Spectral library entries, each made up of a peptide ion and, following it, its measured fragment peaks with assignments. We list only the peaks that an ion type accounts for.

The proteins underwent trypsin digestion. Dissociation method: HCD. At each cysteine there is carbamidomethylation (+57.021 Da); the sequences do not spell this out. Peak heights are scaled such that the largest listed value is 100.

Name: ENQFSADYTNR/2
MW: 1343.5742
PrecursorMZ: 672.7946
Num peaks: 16
175.119 16 y1+
226.082 49 b2-H2O+
243.108 18 internal NQ
244.093 10 b2+
289.162 13 y2+
354.142 28 b3-H2O+
372.150 13 b3+
390.208 14 y3+
542.248 11 y9-H2O++
553.276 54 y4+
668.304 29 y5+
739.341 38 y6+
826.367 100 y7+
973.437 65 y8+
1101.496 10 y9+
1102.504 10 y9+ 13C
Match probability: 0.99

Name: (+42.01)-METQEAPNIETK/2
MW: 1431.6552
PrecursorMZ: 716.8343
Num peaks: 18
174.059 43 b1+
248.160 26 y2+
303.100 32 b2+
325.185 10 internal PNI
359.196 19 y3-H2O+
377.202 24 y3+
386.138 20 b3-H2O+
404.147 19 b3+
454.232 27 internal PNIE
490.292 10 y4+
555.276 10 internal PNIET
661.257 16 b5+
701.383 100 y6+
772.428 48 y7+
883.452 15 y8-H2O+
901.461 48 y8+
1012.503 19 y9-NH3+
1029.521 15 y9+
Match probability: 0.99